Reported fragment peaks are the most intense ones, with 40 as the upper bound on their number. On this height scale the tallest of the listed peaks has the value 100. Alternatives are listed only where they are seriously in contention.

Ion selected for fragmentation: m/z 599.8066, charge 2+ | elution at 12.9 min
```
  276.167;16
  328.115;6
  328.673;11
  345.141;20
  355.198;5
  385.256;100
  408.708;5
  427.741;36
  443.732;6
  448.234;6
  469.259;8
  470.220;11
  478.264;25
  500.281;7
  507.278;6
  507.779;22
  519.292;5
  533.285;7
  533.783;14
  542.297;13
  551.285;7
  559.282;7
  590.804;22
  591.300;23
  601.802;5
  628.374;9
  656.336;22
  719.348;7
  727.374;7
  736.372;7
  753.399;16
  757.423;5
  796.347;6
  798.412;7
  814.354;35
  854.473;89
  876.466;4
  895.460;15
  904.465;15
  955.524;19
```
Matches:
  DQTPEKDPLR, 99%
Mods: none
Molecular formula: C50H83N15O19
Mass error: -0.3 ppm
Matched intensity: 69%
Source protein: Propionyl-CoA carboxylase beta chain (pccB, Q1DDA0)
Protein positions: 2-11
Precursor neutral mass: 1197.599 Da
Annotation:
b3-NH3 328.12
b3 345.14
int PEK 355.20
y3 385.26
y7(2+) 427.74
y8-H2O(2+) 469.26
y8(2+) 478.26
y4 500.28
y9-H2O(2+) 533.29
y9-NH3(2+) 533.78
y9(2+) 542.30
precursor-H2O(2+) 590.80
precursor-NH3(2+) 591.30
y5 628.37
y6 757.42
b7-H2O 796.35
b7 814.35
y7 854.47
y8 955.52

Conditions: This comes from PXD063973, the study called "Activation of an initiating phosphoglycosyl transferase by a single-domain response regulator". Origin (species): Myxococcus xanthus DK 1622. Sample details: strain: DK1622 background; material: cells. Enzyme: trypsin. Spectra were acquired by HCD fragmentation; the instrument was Orbitrap Exploris 480.